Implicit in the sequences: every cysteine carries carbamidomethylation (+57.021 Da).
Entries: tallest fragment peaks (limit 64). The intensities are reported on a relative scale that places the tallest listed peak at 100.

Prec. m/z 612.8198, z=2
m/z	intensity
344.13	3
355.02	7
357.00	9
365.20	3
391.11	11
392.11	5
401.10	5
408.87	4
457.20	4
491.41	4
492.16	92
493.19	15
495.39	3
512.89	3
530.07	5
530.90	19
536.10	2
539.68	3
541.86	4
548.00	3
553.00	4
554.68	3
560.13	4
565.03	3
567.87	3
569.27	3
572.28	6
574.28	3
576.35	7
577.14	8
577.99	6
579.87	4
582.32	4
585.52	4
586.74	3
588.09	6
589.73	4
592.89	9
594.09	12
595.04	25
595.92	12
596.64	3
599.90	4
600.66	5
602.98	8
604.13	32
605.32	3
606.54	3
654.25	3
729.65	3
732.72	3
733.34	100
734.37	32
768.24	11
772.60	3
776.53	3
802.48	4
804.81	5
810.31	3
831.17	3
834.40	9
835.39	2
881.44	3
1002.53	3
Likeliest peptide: MLVLFETPAGF, 0.98
Chemical formula: C59H89N11O15S; Error: -0.8 ppm; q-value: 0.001; Measured neutral mass: 1223.625 Da; Cleavage: one end was not made by the enzyme
Annotation: [(733.34, "b6"), (492.16, "y5"), (734.37, "b6 isotope"), (493.19, "y5 isotope"), (391.11, "y4"), (768.24, "y7"), (834.40, "b7"), (457.20, "b4"), (881.44, "y8"), (344.13, "b3"), (1002.53, "b9"), (835.39, "b7 isotope")]

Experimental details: Protease for the digest: trypsin. Fragmentation mode: CID. Low-resolution MS/MS; allow 0.5 m/z on fragment masses.